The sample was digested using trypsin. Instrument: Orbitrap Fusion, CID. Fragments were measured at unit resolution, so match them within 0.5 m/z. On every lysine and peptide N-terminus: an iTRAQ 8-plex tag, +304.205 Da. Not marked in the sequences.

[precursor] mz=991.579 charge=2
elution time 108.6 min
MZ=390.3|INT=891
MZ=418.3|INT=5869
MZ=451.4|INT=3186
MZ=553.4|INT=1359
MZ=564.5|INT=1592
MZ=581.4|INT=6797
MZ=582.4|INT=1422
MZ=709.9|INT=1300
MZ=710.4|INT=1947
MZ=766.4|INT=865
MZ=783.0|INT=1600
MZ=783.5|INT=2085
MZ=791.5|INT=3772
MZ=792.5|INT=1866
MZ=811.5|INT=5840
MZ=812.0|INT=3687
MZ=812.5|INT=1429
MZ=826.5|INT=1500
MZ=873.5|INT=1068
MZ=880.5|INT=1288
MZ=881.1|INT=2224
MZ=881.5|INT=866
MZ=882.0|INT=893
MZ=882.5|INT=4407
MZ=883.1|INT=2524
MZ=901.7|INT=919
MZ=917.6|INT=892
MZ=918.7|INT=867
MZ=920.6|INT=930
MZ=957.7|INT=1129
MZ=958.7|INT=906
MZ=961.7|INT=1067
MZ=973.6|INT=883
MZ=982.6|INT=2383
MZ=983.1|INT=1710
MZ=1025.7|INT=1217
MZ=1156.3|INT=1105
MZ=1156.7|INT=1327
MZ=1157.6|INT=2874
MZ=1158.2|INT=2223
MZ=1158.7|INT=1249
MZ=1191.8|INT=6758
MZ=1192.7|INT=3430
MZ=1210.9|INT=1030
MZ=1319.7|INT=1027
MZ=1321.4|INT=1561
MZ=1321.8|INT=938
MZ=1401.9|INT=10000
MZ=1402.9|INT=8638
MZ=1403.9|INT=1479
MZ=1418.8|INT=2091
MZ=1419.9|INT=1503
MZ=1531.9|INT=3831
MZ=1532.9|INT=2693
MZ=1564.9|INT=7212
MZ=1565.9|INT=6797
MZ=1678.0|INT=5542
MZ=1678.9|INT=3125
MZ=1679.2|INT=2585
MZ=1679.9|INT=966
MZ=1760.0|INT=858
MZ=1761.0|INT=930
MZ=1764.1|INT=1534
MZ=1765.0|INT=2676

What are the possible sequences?
IYPLPHMYVIK 0.99

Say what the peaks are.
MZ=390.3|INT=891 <a1>
MZ=418.3|INT=5869 <b1>
MZ=451.4|INT=3186 <y1>
MZ=553.4|INT=1359 <a2>
MZ=564.5|INT=1592 <y2>
MZ=581.4|INT=6797 <b2>
MZ=582.4|INT=1422 <b2 M+1>
MZ=709.9|INT=1300 <b9^2>
MZ=710.4|INT=1947 <?>
MZ=766.4|INT=865 <b10^2>
MZ=783.0|INT=1600 <y10^2>
MZ=783.5|INT=2085 <?>
MZ=791.5|INT=3772 <b4>
MZ=792.5|INT=1866 <b4 M+1>
MZ=811.5|INT=5840 <?>
MZ=812.0|INT=3687 <?>
MZ=812.5|INT=1429 <?>
MZ=826.5|INT=1500 <y4>
MZ=873.5|INT=1068 <?>
MZ=880.5|INT=1288 <?>
MZ=881.1|INT=2224 <?>
MZ=881.5|INT=866 <?>
MZ=882.0|INT=893 <?>
MZ=882.5|INT=4407 <?>
MZ=883.1|INT=2524 <?>
MZ=901.7|INT=919 <?>
MZ=917.6|INT=892 <?>
MZ=918.7|INT=867 <?>
MZ=920.6|INT=930 <?>
MZ=957.7|INT=1129 <y5>
MZ=958.7|INT=906 <?>
MZ=961.7|INT=1067 <?>
MZ=973.6|INT=883 <?>
MZ=982.6|INT=2383 <precursor-18^2>
MZ=983.1|INT=1710 <?>
MZ=1025.7|INT=1217 <b6>
MZ=1156.3|INT=1105 <?>
MZ=1156.7|INT=1327 <b7>
MZ=1157.6|INT=2874 <?>
MZ=1158.2|INT=2223 <?>
MZ=1158.7|INT=1249 <?>
MZ=1191.8|INT=6758 <y7>
MZ=1192.7|INT=3430 <y7 M+1>
MZ=1210.9|INT=1030 <?>
MZ=1319.7|INT=1027 <b8>
MZ=1321.4|INT=1561 <?>
MZ=1321.8|INT=938 <?>
MZ=1401.9|INT=10000 <y9>
MZ=1402.9|INT=8638 <y9 M+1>
MZ=1403.9|INT=1479 <?>
MZ=1418.8|INT=2091 <b9>
MZ=1419.9|INT=1503 <b9 M+1>
MZ=1531.9|INT=3831 <b10>
MZ=1532.9|INT=2693 <b10 M+1>
MZ=1564.9|INT=7212 <y10>
MZ=1565.9|INT=6797 <y10 M+1>
MZ=1678.0|INT=5542 <?>
MZ=1678.9|INT=3125 <?>
MZ=1679.2|INT=2585 <?>
MZ=1679.9|INT=966 <?>
MZ=1760.0|INT=858 <?>
MZ=1761.0|INT=930 <?>
MZ=1764.1|INT=1534 <?>
MZ=1765.0|INT=2676 <?>

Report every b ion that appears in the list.
b1, b2, b4, b6, b7, b8, b9 and b10.